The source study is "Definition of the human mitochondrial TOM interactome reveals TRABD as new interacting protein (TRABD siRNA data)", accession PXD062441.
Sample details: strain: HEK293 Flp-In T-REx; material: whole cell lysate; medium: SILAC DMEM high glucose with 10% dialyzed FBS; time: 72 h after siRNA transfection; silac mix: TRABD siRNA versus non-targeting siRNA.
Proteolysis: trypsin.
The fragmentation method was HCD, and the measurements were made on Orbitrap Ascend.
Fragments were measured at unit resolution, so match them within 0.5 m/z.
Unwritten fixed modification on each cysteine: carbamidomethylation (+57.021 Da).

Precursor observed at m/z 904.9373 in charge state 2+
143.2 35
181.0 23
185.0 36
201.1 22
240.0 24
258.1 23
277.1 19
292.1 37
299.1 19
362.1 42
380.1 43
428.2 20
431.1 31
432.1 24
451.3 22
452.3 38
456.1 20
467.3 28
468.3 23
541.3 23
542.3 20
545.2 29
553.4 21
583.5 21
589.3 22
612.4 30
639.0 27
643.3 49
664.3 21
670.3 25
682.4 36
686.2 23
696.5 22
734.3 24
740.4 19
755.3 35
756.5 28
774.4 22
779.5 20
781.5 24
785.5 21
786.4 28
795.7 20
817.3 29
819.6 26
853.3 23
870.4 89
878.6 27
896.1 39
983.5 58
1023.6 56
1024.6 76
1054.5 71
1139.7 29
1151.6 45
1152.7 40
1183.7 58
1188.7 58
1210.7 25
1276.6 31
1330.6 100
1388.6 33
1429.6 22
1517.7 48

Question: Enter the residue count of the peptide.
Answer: It contains 15 residues.

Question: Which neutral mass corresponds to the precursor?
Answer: 1807.860 Da, from (m/z − 1.00728) × 2.

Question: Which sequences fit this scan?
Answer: YSEVFEAINITNNER[Label:13C(6)15N(4)]
Confidence: 0.99
Alternatives: none

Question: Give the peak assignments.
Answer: 1330.6: y11; 870.4: y7; 1054.5: y9; 1183.7: y10; 983.5: y8; 643.3: y5; 380.1: b3; 362.1: b3-H2O; 896.1: precursor-H2O 2+; 185.0: y1; 755.3: b6; 1429.6: y12; 583.5: y10-H2O 2+; 542.3: y4; 428.2: y3

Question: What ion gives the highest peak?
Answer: Identity of m/z 1330.6: y11 - the last 11 residues (FEAINITNNER), charge 1+.

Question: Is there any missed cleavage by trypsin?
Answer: No site was missed.

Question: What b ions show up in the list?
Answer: b3 and b6.